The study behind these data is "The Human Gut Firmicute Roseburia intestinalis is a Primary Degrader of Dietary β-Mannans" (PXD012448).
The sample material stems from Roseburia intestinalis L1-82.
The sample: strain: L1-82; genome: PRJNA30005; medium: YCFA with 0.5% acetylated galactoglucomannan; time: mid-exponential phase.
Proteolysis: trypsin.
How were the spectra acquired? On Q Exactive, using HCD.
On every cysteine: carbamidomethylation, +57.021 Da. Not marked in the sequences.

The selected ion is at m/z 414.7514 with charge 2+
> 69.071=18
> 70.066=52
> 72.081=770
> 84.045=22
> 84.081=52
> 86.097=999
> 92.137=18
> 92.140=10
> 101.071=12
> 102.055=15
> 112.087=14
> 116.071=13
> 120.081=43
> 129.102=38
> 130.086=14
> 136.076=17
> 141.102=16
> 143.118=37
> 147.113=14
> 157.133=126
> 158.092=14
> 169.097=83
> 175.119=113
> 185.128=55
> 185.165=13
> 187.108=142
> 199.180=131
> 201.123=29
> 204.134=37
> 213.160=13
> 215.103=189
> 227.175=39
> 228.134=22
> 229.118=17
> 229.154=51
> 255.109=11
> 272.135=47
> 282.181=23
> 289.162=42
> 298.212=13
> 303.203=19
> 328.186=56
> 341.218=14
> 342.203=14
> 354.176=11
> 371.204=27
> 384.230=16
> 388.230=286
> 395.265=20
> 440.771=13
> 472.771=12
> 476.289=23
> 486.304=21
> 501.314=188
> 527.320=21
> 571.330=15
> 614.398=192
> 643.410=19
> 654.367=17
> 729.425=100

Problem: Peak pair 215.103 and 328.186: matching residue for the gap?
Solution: Observed 113.083, residue mass 113.084, matched to leucine or isoleucine (L/I).

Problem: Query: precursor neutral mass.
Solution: 827.488 Da, found by subtracting 1.00728 from the m/z and multiplying the difference by 2.

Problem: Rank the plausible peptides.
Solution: {"VDLIVNR": "confident"}

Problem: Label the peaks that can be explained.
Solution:
| m/z | ion |
|---|---|
| 72.081 | immonium V |
| 86.097 | immonium L/I |
| 112.087 | immonium R-17 |
| 158.092 | y1-17 |
| 175.119 | y1 |
| 185.165 | int. IV-28 |
| 187.108 | a2 |
| 199.180 | int. LI-28 |
| 201.123 | int. DL-28 |
| 213.160 | int. IV |
| 215.103 | b2 |
| 227.175 | int. LI |
| 229.118 | int. DL |
| 272.135 | y2-17 |
| 289.162 | y2 |
| 328.186 | b3 |
| 342.203 | int. DLI |
| 371.204 | y3-17 |
| 388.230 | y3 |
| 501.314 | y4 |
| 614.398 | y5 |
| 729.425 | y6 |

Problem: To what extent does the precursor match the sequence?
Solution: The m/z should be 414.7505 in theory, so the error is +2.1 ppm.

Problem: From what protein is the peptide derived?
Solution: Septum site-determining protein MinD (minD_2, A0A173TWL1), residues 167 to 173.

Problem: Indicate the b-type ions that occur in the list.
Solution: b2 and b3.